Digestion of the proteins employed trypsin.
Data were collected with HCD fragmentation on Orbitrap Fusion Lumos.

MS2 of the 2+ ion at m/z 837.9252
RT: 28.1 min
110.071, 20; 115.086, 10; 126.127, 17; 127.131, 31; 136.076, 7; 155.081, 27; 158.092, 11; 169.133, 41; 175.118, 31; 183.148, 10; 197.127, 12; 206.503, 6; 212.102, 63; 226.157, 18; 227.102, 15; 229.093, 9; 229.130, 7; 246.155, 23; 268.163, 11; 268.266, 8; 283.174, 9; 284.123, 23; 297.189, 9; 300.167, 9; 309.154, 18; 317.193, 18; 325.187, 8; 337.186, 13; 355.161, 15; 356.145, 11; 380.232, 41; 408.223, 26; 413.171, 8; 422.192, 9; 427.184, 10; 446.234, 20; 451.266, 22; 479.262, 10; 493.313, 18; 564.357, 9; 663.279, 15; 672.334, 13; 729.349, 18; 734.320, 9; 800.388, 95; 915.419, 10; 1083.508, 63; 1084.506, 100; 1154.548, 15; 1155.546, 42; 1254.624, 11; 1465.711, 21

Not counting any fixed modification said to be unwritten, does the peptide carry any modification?
No modification to report.

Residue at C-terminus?
R = arginine.

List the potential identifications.
1) LPGGPVAPADAGPEEAAR (firm, 99%)

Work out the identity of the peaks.
y1 (175.118), y2 (246.155), y3 (317.193), y4 (446.234), y6 (672.334), y7 (729.349), y8 (800.388), y9 (915.419), y11 (1083.508), y12 (1154.548), b3 (268.163), b4 (325.187), y1-NH3 (158.092), y2-NH3 (229.130), y3-NH3 (300.167), a2 (183.148), a4 (297.189), int PGG (212.102), int PAD (284.123), int PGGP (309.154), int APAD (355.161), int PEE (356.145), int PGGPV (408.223), int PEEA (427.184), int PGGPVA (479.262)